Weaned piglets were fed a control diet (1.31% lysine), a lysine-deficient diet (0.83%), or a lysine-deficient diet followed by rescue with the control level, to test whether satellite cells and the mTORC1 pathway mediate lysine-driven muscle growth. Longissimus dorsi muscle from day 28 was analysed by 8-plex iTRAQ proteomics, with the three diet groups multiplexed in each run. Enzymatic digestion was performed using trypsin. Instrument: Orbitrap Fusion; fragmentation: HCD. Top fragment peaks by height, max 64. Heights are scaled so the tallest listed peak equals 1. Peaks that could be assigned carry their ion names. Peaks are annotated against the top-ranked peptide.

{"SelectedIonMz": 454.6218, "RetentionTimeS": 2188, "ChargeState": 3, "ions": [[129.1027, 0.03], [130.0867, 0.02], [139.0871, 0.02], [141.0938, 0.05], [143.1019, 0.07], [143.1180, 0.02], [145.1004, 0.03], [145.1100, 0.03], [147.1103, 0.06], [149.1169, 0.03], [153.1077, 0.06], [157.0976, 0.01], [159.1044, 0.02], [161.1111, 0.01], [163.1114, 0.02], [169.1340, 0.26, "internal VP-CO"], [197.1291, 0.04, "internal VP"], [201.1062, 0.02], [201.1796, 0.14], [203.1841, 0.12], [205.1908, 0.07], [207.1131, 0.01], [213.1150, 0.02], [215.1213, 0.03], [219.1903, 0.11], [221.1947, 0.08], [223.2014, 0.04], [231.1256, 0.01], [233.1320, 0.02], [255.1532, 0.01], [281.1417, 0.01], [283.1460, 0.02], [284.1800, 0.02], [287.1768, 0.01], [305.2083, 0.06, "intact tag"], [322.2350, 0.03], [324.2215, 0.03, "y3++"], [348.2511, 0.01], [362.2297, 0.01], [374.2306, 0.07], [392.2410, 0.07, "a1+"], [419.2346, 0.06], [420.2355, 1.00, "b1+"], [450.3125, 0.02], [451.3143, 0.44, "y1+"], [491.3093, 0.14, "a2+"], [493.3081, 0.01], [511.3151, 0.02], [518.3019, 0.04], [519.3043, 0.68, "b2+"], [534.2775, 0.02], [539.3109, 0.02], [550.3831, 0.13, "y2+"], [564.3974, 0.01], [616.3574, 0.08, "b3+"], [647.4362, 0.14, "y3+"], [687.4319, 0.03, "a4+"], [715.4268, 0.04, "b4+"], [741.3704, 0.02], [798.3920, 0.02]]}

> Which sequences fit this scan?
[iTRAQ8plex]-DVPVPVK[iTRAQ8plex]
P(correct): 98%

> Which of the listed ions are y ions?
y1, y2 and y3.